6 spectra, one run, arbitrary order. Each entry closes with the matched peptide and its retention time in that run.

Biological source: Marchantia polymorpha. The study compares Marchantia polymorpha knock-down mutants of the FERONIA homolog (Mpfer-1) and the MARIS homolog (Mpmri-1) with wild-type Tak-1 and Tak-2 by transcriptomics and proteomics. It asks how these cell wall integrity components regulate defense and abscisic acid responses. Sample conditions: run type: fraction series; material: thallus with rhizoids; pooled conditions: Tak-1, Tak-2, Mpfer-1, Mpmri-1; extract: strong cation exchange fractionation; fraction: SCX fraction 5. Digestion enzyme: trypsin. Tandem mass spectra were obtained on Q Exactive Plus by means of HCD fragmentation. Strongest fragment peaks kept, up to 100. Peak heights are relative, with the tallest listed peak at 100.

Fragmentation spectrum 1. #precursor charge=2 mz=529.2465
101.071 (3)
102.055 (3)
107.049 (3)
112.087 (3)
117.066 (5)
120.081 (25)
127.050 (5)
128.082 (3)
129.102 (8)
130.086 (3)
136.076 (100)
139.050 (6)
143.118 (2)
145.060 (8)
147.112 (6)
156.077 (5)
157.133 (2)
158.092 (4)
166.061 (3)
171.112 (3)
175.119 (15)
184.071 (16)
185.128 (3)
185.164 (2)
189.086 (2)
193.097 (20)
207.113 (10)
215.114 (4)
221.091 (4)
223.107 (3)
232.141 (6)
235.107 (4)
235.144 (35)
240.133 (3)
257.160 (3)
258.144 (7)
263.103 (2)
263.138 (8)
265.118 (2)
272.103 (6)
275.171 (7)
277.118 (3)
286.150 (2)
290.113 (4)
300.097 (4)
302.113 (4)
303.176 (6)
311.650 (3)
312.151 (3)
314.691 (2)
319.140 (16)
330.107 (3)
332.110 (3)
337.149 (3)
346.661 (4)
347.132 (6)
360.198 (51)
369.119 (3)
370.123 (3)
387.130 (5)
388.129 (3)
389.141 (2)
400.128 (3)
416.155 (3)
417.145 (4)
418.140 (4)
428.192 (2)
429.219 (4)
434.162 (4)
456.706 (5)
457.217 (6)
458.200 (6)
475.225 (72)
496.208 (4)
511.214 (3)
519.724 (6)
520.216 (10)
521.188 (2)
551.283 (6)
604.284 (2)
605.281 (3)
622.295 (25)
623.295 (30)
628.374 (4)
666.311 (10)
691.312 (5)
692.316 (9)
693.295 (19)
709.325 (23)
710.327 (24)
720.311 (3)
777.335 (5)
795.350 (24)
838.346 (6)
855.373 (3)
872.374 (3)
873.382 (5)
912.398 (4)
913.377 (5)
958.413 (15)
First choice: VYEDFEQK
Probability correct: 99%
Peaks accounted for: 147.112 = y1 +K; 275.171 = y2 +Q; 551.283 = y4 +FE; 666.311 = y5 +D; 795.350 = y6 +E; 958.413 = y7 +Y; 263.138 = b2 +VY; 129.102 = y1-H2O; 130.086 = y1-NH3; 257.160 = y2-H2O; 258.144 = y2-NH3; 777.335 = y6-H2O; 235.144 = a2; 521.188 = int. EDFE; 101.071 = Q immonium; 102.055 = E immonium; 120.081 = F immonium; 136.076 = Y immonium
tR = 35.4 min

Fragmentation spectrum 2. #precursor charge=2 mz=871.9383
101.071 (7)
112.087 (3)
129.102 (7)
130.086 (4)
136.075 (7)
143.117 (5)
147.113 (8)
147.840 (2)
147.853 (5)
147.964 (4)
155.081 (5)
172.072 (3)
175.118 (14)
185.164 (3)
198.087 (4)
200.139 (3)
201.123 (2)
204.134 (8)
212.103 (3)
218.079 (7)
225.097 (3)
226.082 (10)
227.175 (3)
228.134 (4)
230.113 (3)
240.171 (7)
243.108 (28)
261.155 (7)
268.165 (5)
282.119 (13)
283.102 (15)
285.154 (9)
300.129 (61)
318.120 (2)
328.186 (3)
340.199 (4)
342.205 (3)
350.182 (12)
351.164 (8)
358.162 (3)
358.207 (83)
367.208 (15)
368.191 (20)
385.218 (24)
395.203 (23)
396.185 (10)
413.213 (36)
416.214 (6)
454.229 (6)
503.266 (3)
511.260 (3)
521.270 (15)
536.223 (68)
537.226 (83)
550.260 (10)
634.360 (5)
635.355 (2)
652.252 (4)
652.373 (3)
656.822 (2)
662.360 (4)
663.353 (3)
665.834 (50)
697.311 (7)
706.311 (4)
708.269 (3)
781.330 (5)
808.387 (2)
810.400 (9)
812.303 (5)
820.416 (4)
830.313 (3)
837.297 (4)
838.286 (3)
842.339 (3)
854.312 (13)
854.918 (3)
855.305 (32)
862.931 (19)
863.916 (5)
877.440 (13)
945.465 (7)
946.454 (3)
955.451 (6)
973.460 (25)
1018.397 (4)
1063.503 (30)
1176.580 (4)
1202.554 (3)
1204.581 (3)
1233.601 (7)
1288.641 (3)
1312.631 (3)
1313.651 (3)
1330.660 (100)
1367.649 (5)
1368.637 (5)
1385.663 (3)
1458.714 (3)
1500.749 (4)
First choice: QNGLPGIGEGGELYPGGK
Probability correct: 99%
Peaks accounted for: 147.113 = y1 +K; 204.134 = y2 +G; 261.155 = y3 +G; 358.207 = y4 +P; 521.270 = y5 +Y; 634.360 = y6 +L; 820.416 = y8 +GE; 877.440 = y9 +G; 1063.503 = y11 +GE; 1176.580 = y12 +I; 1233.601 = y13 +G; 1330.660 = y14 +P; 665.834 = y14 2+; 243.108 = b2 +QN; 300.129 = b3 +G; 413.213 = b4 +L; 1385.663 = b14; 129.102 = y1-H2O; 130.086 = y1-NH3; 340.199 = y4-H2O; 656.822 = y14-H2O 2+; 225.097 = b2-H2O; 226.082 = b2-NH3; 282.119 = b3-H2O; 283.102 = b3-NH3; 395.203 = b4-H2O; 396.185 = b4-NH3; 550.260 = b6-NH3; 662.360 = b7-H2O; 1204.581 = b13-H2O; 1367.649 = b14-H2O; 1368.637 = b14-NH3; 101.071 = a1; 385.218 = a4; 862.931 = precursor-H2O 2+; 155.081 = int. PG; 172.072 = int. NG; 212.103 = int. PGG; 228.134 = int. GIG; 268.165 = int. GLP; 285.154 = int. NGL; 454.229 = int. PGIGE; 136.075 = Y immonium
tR = 76.3 min

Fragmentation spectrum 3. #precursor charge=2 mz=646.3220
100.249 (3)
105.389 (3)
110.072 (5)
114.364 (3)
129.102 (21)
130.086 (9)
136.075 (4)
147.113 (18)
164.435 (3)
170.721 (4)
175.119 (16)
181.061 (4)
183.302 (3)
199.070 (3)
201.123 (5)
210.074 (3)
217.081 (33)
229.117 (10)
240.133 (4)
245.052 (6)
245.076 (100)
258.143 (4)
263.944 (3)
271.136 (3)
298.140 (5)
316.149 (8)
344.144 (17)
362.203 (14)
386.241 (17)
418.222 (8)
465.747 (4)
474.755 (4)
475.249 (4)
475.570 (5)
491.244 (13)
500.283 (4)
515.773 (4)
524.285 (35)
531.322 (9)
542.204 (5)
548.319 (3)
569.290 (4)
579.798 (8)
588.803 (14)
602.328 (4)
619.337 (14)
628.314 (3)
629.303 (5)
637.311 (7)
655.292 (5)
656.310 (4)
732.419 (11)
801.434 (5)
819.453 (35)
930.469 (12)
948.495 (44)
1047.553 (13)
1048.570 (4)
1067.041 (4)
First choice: DEVESLKESQK
Probability correct: 99%
Peaks accounted for: 147.113 = y1 +K; 362.203 = y3 +SQ; 491.244 = y4 +E; 619.337 = y5 +K; 732.419 = y6 +L; 819.453 = y7 +S; 948.495 = y8 +E; 474.755 = y8 2+; 1047.553 = y9 +V; 524.285 = y9 2+; 588.803 = y10 2+ +E; 245.076 = b2 +DE; 344.144 = b3 +V; 129.102 = y1-H2O; 130.086 = y1-NH3; 258.143 = y2-NH3; 801.434 = y7-H2O; 465.747 = y8-H2O 2+; 515.773 = y9-NH3 2+; 579.798 = y10-H2O 2+; 542.204 = b5-H2O; 655.292 = b6-H2O; 217.081 = a2; 316.149 = a3; 637.311 = precursor-H2O 2+; 201.123 = int. SL; 229.117 = int. EV
tR = 26.5 min

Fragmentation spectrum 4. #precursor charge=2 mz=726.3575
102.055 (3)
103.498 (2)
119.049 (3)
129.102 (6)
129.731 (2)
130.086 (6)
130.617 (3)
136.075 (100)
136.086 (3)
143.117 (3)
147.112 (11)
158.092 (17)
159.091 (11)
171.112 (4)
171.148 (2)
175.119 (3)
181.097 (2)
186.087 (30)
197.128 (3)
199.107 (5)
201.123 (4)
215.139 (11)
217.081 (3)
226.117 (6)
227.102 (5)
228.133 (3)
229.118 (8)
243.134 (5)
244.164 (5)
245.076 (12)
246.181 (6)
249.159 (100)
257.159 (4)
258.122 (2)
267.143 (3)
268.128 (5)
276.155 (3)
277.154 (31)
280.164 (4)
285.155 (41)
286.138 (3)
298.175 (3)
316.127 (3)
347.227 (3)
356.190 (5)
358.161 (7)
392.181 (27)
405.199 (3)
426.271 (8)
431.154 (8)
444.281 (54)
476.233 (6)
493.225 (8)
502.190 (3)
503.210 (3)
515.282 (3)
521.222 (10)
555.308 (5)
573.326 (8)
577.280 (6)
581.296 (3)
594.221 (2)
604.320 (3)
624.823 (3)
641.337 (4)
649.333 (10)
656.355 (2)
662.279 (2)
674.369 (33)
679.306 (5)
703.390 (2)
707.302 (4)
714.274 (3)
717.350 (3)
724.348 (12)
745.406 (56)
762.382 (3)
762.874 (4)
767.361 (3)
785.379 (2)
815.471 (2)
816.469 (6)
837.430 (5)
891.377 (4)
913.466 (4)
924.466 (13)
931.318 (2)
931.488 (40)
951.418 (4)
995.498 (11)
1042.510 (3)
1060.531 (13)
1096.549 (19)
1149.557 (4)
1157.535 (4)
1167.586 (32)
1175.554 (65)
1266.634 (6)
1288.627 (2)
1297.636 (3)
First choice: YLDEWATEPTVK
Probability correct: 99%
Peaks accounted for: 147.112 = y1 +K; 246.181 = y2 +V; 347.227 = y3 +T; 444.281 = y4 +P; 573.326 = y5 +E; 674.369 = y6 +T; 745.406 = y7 +A; 931.488 = y8 +W; 1060.531 = y9 +E; 1175.554 = y10 +D; 1288.627 = y11 +L; 277.154 = b2 +YL; 392.181 = b3 +D; 521.222 = b4 +E; 707.302 = b5 +W; 129.102 = y1-H2O; 130.086 = y1-NH3; 426.271 = y4-H2O; 555.308 = y5-H2O; 656.355 = y6-H2O; 913.466 = y8-H2O; 1042.510 = y9-H2O; 1157.535 = y10-H2O; 503.210 = b4-H2O; 249.159 = a2; 493.225 = a4; 679.306 = a5; 717.350 = precursor-H2O 2+; 171.112 = int. PT-CO; 181.097 = int. PT-H2O; 199.107 = int. PT; 201.123 = int. TV; 217.081 = int. DE-CO; 227.102 = int. EP; 229.118 = int. LD; 245.076 = int. DE; 258.122 = int. WA; 280.164 = int. PTV-H2O; 298.175 = int. PTV; 316.127 = int. EW; 358.161 = int. LDE; 431.154 = int. DEW; 502.190 = int. DEWA; 102.055 = E immonium; 136.075 = Y immonium; 159.091 = W immonium
Looks chimeric with: NAVATASIFTAEEK, 2+, precursor 726.37. Ions: 186.087 = b2; 276.155 = y2; 285.155 = b3; 356.190 = b4; 405.199 = y3; 476.233 = y4; 577.280 = y5; 724.348 = y6; 837.430 = y7; 924.466 = y8; 995.498 = y9; 1096.549 = y10; 1167.586 = y11
tR = 71.8 min

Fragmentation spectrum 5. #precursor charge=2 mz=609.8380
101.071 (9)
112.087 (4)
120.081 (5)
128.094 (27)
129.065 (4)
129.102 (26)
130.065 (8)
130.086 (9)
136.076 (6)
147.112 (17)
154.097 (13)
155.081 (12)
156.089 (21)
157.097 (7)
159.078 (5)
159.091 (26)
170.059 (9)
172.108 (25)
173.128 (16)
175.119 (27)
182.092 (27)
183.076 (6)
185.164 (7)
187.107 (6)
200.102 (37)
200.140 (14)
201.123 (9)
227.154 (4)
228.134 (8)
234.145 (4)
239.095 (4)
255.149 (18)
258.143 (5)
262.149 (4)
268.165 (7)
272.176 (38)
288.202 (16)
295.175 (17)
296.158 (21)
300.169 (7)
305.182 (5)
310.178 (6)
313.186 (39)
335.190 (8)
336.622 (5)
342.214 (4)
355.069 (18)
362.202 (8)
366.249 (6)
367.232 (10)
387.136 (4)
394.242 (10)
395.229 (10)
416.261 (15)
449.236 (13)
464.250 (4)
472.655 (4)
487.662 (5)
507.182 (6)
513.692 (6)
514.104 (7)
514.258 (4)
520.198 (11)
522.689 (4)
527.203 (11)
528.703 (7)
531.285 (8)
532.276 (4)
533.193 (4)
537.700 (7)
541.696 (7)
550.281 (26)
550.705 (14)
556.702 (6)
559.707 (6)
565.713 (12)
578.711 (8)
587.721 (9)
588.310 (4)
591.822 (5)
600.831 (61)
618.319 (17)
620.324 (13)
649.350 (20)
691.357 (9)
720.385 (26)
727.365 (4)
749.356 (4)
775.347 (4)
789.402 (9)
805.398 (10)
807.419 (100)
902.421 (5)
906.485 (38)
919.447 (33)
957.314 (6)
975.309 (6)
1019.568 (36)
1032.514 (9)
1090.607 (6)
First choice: QALVSAVTSGSAK
Probability correct: 99%
Peaks accounted for: 147.112 = y1 +K; 305.182 = y3 +SA; 362.202 = y4 +G; 449.236 = y5 +S; 550.281 = y6 +T; 649.350 = y7 +V; 720.385 = y8 +A; 807.419 = y9 +S; 906.485 = y10 +V; 1019.568 = y11 +L; 1090.607 = y12 +A; 200.102 = b2 +QA; 313.186 = b3 +L; 129.102 = y1-H2O; 130.086 = y1-NH3; 200.140 = y2-H2O; 201.123 = y2-NH3; 532.276 = y6-H2O; 789.402 = y9-H2O; 182.092 = b2-H2O; 183.076 = b2-NH3; 295.175 = b3-H2O; 296.158 = b3-NH3; 394.242 = b4-H2O; 395.229 = b4-NH3; 101.071 = a1; 172.108 = a2; 600.831 = precursor-H2O 2+; 187.107 = int. VS; 258.143 = int. VSA
tR = 45.1 min

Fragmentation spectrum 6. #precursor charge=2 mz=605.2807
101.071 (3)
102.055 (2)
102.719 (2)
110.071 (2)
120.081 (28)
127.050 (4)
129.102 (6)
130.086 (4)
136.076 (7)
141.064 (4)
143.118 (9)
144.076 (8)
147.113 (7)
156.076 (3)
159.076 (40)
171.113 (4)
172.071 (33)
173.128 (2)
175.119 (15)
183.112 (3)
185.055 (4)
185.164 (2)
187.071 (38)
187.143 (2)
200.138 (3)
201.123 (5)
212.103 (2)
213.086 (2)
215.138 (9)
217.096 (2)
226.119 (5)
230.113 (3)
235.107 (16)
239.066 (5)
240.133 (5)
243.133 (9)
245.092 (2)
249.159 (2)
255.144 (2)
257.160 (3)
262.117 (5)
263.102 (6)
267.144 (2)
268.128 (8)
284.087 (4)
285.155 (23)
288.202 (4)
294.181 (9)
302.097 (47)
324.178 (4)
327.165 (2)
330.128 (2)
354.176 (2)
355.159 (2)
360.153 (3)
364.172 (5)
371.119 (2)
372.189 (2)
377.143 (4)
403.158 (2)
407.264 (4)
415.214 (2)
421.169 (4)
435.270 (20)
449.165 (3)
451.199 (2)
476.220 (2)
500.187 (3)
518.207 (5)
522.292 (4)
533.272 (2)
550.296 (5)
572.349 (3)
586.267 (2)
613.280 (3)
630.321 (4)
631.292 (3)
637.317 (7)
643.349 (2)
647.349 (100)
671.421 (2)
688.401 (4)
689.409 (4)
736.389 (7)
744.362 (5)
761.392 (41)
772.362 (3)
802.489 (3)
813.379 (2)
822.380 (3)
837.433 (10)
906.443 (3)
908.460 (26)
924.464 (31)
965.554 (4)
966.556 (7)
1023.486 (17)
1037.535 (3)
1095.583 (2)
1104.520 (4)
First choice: DADFNPDFLR
Probability correct: 99%
Peaks accounted for: 175.119 = y1 +R; 288.202 = y2 +L; 435.270 = y3 +F; 550.296 = y4 +D; 647.349 = y5 +P; 324.178 = y5 2+; 761.392 = y6 +N; 908.460 = y7 +F; 1023.486 = y8 +D; 187.071 = b2 +DA; 302.097 = b3 +D; 449.165 = b4 +F; 533.272 = y4-NH3; 630.321 = y5-NH3; 744.362 = y6-NH3; 284.087 = b3-H2O; 159.076 = a2; 421.169 = a4; 212.103 = int. NP; 213.086 = int. PD; 235.107 = int. DF-CO; 262.117 = int. FN; 263.102 = int. DF; 360.153 = int. PDF; 377.143 = int. DFN; 120.081 = F immonium
tR = 79.6 min